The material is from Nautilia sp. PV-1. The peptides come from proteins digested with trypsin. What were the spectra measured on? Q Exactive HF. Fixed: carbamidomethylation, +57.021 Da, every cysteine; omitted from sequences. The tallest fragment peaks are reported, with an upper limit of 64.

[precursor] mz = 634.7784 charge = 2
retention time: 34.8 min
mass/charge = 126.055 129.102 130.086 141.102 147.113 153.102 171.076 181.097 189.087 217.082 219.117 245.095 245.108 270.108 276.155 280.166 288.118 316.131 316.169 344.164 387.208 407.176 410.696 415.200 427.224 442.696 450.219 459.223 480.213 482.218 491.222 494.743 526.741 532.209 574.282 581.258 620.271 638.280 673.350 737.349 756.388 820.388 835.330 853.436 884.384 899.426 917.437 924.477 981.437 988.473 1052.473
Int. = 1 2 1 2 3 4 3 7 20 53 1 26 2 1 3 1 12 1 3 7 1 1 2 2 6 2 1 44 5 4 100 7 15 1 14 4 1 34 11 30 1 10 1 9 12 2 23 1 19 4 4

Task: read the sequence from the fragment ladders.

Precursor record: m/z 634.7784 | charge 2+ | neutral mass 1267.542 Da.

Starting from water plus a proton (19.018), the y series reads from the C-terminus:
y1 147.113: +128.095 = K
y2 276.155: +129.042 = E
y4 480.213: +204.058 = possibly G + M(+15.99)
y5 581.258: +101.045 = T
y6 638.280: +57.022 = G
y7 737.349: +99.069 = V
y8 884.384: +147.035 = M(+15.99)
y9 981.437: +97.053 = P
y10 1052.473: +71.036 = A
Delta (MH+ - last y): 216.08 = possibly D + T, or E + S

b ladder from the N-terminus, baseline proton = 1.007:
b2 217.082: +216.075 = possibly D + T, or E + S
b3 288.118: +71.036 = A
b5 532.209: +244.091 = possibly M(+15.99) + P

Together the steps give [216.075 Da]APM[+15.9949]VGT[204.058 Da]EK, with each open stretch written as its mass.

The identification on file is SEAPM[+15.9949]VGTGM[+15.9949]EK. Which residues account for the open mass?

216.075: SE, 216.075 by calculation
204.058: GM[+15.9949], 204.057 by calculation
The whole peptide comes to 1267.542 Da, against 1267.542 measured.

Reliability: near certain
Assigned peaks: y1-18 at 129.10; y1-17 at 130.09; y1 at 147.11; a2 at 189.09; b2 at 217.08; int PM[+15.9949] at 245.10; b3-18 at 270.11; y2 at 276.16; b3 at 288.12; int APM[+15.9949] at 316.13; int PM[+15.9949]V at 344.16; y8-64^2+ at 410.70; int APM[+15.9949]V at 415.20; y8^2+ at 442.70; y9-64^2+ at 459.22; y4 at 480.21; y9-18^2+ at 482.22; y9^2+ at 491.22; y10-64^2+ at 494.74; y10^2+ at 526.74; b5 at 532.21; y6-64 at 574.28; y5 at 581.26; y6-18 at 620.27; y6 at 638.28; y7-64 at 673.35; y7 at 737.35; y8-64 at 820.39; y8 at 884.38; y9-64 at 917.44; y9 at 981.44; y10-64 at 988.47; y10 at 1052.47